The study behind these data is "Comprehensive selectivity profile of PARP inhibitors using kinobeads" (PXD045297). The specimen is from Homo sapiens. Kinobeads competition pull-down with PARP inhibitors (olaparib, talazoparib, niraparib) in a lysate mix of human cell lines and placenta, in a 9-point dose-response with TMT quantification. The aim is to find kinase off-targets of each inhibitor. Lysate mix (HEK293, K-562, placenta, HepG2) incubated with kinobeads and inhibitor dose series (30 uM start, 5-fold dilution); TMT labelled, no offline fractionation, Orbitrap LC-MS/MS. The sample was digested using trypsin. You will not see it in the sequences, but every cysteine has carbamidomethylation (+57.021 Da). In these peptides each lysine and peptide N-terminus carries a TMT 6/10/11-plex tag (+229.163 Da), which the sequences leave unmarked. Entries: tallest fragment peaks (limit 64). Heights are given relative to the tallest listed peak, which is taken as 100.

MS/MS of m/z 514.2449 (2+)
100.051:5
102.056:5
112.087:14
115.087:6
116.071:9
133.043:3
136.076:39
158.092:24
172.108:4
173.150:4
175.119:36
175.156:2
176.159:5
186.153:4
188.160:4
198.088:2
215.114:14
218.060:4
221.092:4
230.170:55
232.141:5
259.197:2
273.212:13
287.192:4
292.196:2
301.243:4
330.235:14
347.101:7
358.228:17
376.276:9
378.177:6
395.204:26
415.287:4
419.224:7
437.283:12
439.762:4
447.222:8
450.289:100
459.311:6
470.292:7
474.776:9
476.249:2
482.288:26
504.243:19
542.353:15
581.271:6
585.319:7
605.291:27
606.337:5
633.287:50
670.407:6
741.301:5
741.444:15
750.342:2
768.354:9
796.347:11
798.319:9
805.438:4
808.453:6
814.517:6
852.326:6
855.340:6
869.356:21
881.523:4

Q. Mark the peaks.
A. cleaved tag (230.170), b4 (633.287), immonium Y (136.076), y1 (175.119), a4 (605.291), y3 (395.204), y1-NH3 (158.092), b3 (504.243), y2-NH3 (215.114), immonium R-NH3 (112.087), b5 (796.347), a5 (768.354), b2 (447.222), internal-CGE (347.101), a2 (419.224), y5 (581.271), y3-NH3 (378.177), immonium E (102.056), y2 (232.141), y6 (741.301), b1 (287.192), immonium C(cam) (133.043), a3 (476.249), a1 (259.197)

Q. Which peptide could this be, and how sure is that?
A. GCGEYGR
Probability: 0.99